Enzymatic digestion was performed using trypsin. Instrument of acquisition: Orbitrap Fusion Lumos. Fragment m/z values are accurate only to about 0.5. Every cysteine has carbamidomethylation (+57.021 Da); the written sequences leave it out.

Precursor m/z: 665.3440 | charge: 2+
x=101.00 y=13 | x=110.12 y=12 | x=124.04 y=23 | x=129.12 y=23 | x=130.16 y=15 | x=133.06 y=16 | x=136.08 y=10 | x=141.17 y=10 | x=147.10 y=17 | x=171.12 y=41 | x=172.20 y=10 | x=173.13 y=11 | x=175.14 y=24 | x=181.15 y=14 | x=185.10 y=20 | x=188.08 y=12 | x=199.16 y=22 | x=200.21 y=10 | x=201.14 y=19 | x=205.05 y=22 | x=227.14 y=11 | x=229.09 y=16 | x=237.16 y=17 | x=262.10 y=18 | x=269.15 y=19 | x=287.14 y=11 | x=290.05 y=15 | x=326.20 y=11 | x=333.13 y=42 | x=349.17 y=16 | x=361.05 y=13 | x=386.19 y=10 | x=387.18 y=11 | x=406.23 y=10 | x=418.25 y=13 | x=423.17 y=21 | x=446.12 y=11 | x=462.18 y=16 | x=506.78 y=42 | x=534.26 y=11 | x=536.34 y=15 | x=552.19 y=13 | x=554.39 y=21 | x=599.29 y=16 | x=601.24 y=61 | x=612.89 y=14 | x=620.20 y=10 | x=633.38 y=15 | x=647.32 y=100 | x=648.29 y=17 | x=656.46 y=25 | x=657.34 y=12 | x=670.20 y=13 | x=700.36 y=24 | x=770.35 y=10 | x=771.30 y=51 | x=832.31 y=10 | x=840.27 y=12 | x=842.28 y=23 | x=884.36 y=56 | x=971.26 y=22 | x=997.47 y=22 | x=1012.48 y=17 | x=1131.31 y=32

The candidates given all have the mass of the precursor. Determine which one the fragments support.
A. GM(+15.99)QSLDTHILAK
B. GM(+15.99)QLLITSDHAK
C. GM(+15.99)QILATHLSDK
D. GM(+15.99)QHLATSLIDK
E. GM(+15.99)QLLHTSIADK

C. Matching the b and y ions to the spectrum gives 5 for A, 8 for B, 13 for C, 6 for D and 10 for E.

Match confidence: 0.99
Peaks accounted for: y8 884.36, y7 771.30, b3 333.13, p-H2O^2+ 656.46, y6 700.36, y1-H2O 129.12, b2 205.05, y9 997.47, y2 262.10, y1 147.10, y4 462.18, y5 599.29, y3 349.17, a4 418.25, H immonium 110.12, b4 446.12, y7^2+ 386.19